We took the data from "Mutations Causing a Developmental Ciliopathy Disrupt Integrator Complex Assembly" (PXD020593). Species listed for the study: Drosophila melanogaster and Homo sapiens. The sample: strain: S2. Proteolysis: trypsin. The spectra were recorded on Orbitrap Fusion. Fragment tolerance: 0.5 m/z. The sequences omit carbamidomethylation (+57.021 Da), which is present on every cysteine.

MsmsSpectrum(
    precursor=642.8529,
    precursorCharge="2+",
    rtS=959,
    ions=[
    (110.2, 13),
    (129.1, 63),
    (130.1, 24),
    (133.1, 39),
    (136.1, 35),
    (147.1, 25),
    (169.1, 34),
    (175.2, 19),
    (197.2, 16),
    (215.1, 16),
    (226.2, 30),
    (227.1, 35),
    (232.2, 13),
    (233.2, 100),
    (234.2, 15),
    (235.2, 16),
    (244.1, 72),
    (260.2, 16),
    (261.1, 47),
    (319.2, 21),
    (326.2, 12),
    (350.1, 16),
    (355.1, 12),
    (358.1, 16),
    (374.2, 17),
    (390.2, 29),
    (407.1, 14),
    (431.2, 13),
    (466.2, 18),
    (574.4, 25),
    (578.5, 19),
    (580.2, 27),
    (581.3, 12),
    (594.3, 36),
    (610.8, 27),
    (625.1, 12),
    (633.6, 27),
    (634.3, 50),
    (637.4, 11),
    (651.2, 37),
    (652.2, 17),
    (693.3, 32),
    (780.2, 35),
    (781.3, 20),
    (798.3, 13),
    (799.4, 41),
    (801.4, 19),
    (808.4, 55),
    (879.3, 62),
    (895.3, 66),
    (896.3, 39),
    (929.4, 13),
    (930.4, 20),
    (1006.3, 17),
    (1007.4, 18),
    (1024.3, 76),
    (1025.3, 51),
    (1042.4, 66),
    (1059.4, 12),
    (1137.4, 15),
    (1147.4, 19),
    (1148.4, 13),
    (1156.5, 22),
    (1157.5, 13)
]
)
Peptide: KPEMPNTINLK (confidence 99%)
Mods: none; Molecular formula: C56H97N15O17S; Calculated mass: 1283.6908 Da; Error: +0.4 ppm; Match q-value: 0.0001; From protein: SD06626p (Chro, Q8T9D1); Species: Drosophila melanogaster; Order taken from the database: P5-T7
Interpreted peaks: 129.1 -> y1-H2O | 799.4 -> y7 | 780.2 -> b7-H2O | 226.2 -> b2 | 147.1 -> y1 | 1156.5 -> y10 | 930.4 -> y8 | 1007.4 -> b9-H2O | 374.2 -> y3 | 260.2 -> y2 | 1157.5 -> y10 isotope | 798.3 -> b7 | 1059.4 -> y9 | 355.1 -> b3